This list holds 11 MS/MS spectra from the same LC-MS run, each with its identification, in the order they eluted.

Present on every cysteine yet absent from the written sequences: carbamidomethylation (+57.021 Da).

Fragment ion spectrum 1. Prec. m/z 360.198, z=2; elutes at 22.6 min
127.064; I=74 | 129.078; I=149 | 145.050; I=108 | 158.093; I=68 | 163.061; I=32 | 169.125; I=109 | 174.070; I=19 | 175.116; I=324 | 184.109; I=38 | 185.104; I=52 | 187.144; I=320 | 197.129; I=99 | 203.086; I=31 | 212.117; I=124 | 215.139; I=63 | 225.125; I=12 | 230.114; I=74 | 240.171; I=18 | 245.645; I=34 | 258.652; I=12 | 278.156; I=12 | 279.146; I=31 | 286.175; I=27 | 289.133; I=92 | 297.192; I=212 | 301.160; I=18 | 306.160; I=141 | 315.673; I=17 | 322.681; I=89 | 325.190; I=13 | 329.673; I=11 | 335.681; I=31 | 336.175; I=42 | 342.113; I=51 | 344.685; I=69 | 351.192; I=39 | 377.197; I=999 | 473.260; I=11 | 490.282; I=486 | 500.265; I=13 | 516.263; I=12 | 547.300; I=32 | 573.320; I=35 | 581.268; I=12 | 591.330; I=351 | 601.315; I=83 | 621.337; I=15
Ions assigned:
| m/z | ion |
|---|---|
| 306.160 | y2+ |
| 377.197 | y3+ |
| 490.282 | y4+ |
| 245.645 | y4++ |
| 591.330 | y5+ |
| 230.114 | b3+ |
| 158.093 | y1-NH3+ |
| 289.133 | y2-NH3+ |
| 473.260 | y4-NH3+ |
| 573.320 | y5-H2O+ |
| 322.681 | y6-H2O++ |
| 325.190 | b4-H2O+ |
| 351.192 | prec-H2O++ |
| 187.144 | TL-CO internal |
| 197.129 | TL-H2O internal |
| 203.086 | AM internal |
| 215.139 | TL internal |
| 286.175 | ATL internal |
ID: GATLAMR [99%]

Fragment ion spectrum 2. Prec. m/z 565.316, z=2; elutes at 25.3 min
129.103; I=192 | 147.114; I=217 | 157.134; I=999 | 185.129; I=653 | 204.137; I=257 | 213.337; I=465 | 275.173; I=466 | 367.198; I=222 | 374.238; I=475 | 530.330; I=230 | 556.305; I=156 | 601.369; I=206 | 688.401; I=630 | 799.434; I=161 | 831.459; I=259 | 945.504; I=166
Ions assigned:
| m/z | ion |
|---|---|
| 147.114 | y1+ |
| 204.137 | y2+ |
| 275.173 | y3+ |
| 374.238 | y4+ |
| 530.330 | y6+ |
| 601.369 | y7+ |
| 688.401 | y8+ |
| 945.504 | y10+ |
| 185.129 | b2+ |
| 129.103 | y1-H2O+ |
| 799.434 | y9-NH3+ |
| 157.134 | a2+ |
| 556.305 | prec-H2O++ |
ID: ALEQSAGVVAGK [99%]

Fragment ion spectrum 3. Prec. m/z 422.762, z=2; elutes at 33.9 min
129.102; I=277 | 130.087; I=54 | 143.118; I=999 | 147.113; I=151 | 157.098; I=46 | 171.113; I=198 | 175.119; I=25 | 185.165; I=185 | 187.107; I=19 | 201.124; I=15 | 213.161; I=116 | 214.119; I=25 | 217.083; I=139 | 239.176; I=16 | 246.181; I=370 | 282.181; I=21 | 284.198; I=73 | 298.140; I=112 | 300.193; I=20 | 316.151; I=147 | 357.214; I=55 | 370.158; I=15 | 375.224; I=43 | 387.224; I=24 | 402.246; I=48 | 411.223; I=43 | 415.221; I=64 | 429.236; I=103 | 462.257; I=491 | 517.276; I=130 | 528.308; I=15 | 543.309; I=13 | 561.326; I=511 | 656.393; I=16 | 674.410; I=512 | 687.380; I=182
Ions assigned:
| m/z | ion |
|---|---|
| 147.113 | y1+ |
| 246.181 | y2+ |
| 375.224 | y3+ |
| 462.257 | y4+ |
| 561.326 | y5+ |
| 674.410 | y6+ |
| 171.113 | b2+ |
| 284.198 | b3+ |
| 129.102 | y1-H2O+ |
| 130.087 | y1-NH3+ |
| 357.214 | y3-H2O+ |
| 543.309 | y5-H2O+ |
| 656.393 | y6-H2O+ |
| 143.118 | a2+ |
| 185.165 | IV-CO internal |
| 187.107 | VS internal |
| 213.161 | IV internal |
| 217.083 | SE internal |
| 282.181 | IVS-H2O internal |
| 298.140 | VSE-H2O internal |
| 300.193 | IVS internal |
| 316.151 | VSE internal |
| 415.221 | VSEV internal |
| 429.236 | IVSE internal |
ID: GIIVSEVK [99%]

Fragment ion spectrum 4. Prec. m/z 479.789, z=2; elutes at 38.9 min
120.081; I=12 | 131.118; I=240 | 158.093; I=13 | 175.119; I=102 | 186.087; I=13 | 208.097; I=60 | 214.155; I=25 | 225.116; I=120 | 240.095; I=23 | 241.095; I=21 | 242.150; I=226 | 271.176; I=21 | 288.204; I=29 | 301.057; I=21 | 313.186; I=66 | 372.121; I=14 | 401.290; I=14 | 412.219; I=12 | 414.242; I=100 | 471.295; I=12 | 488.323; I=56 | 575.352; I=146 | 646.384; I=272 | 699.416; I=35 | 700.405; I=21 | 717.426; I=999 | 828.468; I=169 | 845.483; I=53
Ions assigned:
| m/z | ion |
|---|---|
| 175.119 | y1+ |
| 288.204 | y2+ |
| 401.290 | y3+ |
| 488.323 | y4+ |
| 575.352 | y5+ |
| 646.384 | y6+ |
| 717.426 | y7+ |
| 845.483 | y8+ |
| 242.150 | b2+ |
| 313.186 | b3+ |
| 158.093 | y1-NH3+ |
| 271.176 | y2-NH3+ |
| 471.295 | y4-NH3+ |
| 699.416 | y7-H2O+ |
| 700.405 | y7-NH3+ |
| 828.468 | y8-NH3+ |
| 414.242 | y8-H2O++ |
| 214.155 | a2+ |
ID: LQAASSLLR [99%]

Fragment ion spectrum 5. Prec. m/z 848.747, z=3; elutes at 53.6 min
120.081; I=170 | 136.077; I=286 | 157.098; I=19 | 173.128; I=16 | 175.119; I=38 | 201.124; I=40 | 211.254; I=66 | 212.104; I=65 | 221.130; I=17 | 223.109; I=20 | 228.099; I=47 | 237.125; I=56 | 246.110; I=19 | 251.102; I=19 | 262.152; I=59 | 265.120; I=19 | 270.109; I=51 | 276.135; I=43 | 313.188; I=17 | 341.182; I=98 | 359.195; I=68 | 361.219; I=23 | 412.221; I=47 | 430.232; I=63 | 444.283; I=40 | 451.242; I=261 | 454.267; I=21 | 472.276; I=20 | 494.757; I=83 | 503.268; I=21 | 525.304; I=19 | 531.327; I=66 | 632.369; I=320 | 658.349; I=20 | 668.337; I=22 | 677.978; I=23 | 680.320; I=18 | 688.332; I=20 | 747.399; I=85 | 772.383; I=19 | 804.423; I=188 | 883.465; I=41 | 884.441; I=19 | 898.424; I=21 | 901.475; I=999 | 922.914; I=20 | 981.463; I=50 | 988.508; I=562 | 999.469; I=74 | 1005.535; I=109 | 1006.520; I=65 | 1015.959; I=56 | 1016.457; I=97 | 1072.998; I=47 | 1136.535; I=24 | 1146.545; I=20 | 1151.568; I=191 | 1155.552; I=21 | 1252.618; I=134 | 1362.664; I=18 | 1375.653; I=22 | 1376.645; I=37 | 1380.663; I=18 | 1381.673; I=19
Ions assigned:
| m/z | ion |
|---|---|
| 175.119 | y1+ |
| 262.152 | y2+ |
| 361.219 | y3+ |
| 531.327 | y5+ |
| 632.369 | y6+ |
| 747.399 | y7+ |
| 804.423 | y8+ |
| 901.475 | y9+ |
| 451.242 | y9++ |
| 988.508 | y10+ |
| 494.757 | y10++ |
| 1151.568 | y11+ |
| 1252.618 | y12+ |
| 1380.663 | y13+ |
| 201.124 | b2+ |
| 359.195 | b4+ |
| 472.276 | b5+ |
| 658.349 | b7+ |
| 772.383 | b8+ |
| 883.465 | y9-H2O+ |
| 884.441 | y9-NH3+ |
| 1362.664 | y13-H2O+ |
| 341.182 | b4-H2O+ |
| 454.267 | b5-H2O+ |
| 525.304 | b6-H2O+ |
| 898.424 | b10-H2O+ |
| 999.469 | b11-H2O+ |
| 1146.545 | b12-H2O+ |
| 1375.653 | b14-H2O+ |
| 1376.645 | b14-NH3+ |
| 173.128 | a2+ |
| 444.283 | a5+ |
| 223.109 | YS-CO internal |
| 228.099 | SGT-H2O internal |
| 237.125 | TY-CO internal |
| 246.110 | SGT internal |
| 251.102 | YS internal |
| 265.120 | TY internal |
| 270.109 | PGD internal |
| 276.135 | FQ internal |
| 120.081 | imm F |
| 136.077 | imm Y |
| 1381.673 | y13+ isotope |
ID: ISGTLADNGSTFQTYSPGDTGLVSR [99%]

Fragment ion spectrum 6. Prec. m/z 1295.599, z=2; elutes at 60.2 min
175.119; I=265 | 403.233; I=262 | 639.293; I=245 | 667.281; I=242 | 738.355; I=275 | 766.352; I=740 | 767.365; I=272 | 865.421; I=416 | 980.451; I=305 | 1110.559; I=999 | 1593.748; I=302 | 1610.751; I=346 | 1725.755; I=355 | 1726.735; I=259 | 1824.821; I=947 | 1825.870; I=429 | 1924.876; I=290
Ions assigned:
| m/z | ion |
|---|---|
| 175.119 | y1+ |
| 403.233 | y3+ |
| 1110.559 | y9+ |
| 1610.751 | y13+ |
| 1725.755 | y14+ |
| 1824.821 | y15+ |
| 667.281 | b5+ |
| 766.352 | b6+ |
| 865.421 | b7+ |
| 980.451 | b8+ |
| 1593.748 | y13-NH3+ |
| 639.293 | a5+ |
| 738.355 | a6+ |
ID: IWDDHVVDQQEDGTCLLYIDR [90%]

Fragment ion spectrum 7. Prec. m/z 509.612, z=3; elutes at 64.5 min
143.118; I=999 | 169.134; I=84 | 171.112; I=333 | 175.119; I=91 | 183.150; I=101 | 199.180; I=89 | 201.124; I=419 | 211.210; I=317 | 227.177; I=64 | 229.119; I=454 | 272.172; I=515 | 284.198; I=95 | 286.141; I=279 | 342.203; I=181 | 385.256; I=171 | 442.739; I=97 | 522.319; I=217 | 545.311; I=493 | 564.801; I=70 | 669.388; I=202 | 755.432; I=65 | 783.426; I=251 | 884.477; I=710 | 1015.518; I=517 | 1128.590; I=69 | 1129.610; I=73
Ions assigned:
| m/z | ion |
|---|---|
| 175.119 | y1+ |
| 272.172 | y2+ |
| 385.256 | y3+ |
| 522.319 | y4+ |
| 669.388 | y5+ |
| 783.426 | y6+ |
| 884.477 | y7+ |
| 442.739 | y7++ |
| 1015.518 | y8+ |
| 1128.590 | y9+ |
| 564.801 | y9++ |
| 171.112 | b2+ |
| 286.141 | b3+ |
| 143.118 | a2+ |
| 199.180 | LL-CO internal |
| 201.124 | DL-CO internal |
| 227.177 | LL internal |
| 229.119 | DL internal |
| 342.203 | DLL internal |
ID: AVDLLMTNFHLPR [99%]

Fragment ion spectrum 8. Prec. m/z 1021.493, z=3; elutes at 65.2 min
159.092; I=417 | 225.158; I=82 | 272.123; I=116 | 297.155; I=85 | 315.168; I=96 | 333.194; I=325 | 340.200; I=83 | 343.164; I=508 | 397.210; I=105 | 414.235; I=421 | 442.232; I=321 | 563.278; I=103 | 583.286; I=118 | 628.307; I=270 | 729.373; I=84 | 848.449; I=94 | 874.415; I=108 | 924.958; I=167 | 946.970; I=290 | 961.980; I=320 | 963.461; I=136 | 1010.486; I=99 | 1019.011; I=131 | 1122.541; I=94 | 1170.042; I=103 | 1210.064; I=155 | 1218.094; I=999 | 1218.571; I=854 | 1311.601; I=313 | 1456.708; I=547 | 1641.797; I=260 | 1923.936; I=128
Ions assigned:
| m/z | ion |
|---|---|
| 333.194 | y2+ |
| 563.278 | y4+ |
| 848.449 | y7+ |
| 963.461 | y8+ |
| 1456.708 | y13+ |
| 1641.797 | y15+ |
| 961.980 | y18++ |
| 1019.011 | y19++ |
| 1218.094 | y23++ |
| 343.164 | b4+ |
| 442.232 | b5+ |
| 628.307 | b6+ |
| 1010.486 | y19-NH3++ |
| 1923.936 | b19-H2O+ |
| 315.168 | a4+ |
| 414.235 | a5+ |
| 272.123 | DGV internal |
| 159.092 | imm W |
ID: VADGVWPADDNPLANAPHTASDTLATEWK [90%]

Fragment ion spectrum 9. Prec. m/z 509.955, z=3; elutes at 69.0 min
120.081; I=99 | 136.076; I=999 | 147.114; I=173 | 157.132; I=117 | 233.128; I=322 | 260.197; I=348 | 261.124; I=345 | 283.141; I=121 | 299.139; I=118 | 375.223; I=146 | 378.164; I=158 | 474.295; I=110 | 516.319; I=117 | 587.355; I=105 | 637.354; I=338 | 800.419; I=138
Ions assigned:
| m/z | ion |
|---|---|
| 147.114 | y1+ |
| 260.197 | y2+ |
| 375.223 | y3+ |
| 474.295 | y4+ |
| 637.354 | y5+ |
| 800.419 | y6+ |
| 157.132 | a2+ |
| 233.128 | PY-CO internal |
| 261.124 | PY internal |
| 378.164 | YVD internal |
| 136.076 | imm Y |
ID: LAPYLGIYYVDIK [99%]

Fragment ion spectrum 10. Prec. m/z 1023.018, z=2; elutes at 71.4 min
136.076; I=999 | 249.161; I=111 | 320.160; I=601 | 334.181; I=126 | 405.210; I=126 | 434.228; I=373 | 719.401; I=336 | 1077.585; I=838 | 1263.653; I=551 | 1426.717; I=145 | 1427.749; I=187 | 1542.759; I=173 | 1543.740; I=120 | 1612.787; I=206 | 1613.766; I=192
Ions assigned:
| m/z | ion |
|---|---|
| 434.228 | y4+ |
| 719.401 | y7+ |
| 1077.585 | y11+ |
| 1263.653 | y12+ |
| 1426.717 | y13+ |
| 1612.787 | y15+ |
| 320.160 | b3+ |
| 136.076 | imm Y |
ID: VGYIADYWGTSITAIASEK [90%]

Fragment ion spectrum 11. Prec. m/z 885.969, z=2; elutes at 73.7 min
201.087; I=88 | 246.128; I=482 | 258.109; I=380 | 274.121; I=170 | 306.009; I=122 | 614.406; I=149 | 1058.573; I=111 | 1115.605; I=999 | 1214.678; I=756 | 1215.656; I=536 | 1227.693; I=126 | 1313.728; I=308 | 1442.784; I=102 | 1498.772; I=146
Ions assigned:
| m/z | ion |
|---|---|
| 614.406 | y6+ |
| 1058.573 | y10+ |
| 1115.605 | y11+ |
| 1214.678 | y12+ |
| 1313.728 | y13+ |
| 1442.784 | y14+ |
| 201.087 | b2+ |
| 258.109 | b3+ |
ID: AEGAEVVGSLEDALALAR [90%]

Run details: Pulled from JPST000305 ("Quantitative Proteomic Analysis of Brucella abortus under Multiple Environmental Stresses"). Sampled organism(s): Brucella abortus. The sample: strain: 104-M; material: cells. Protease used: trypsin. The mass spectrometer was Q Exactive.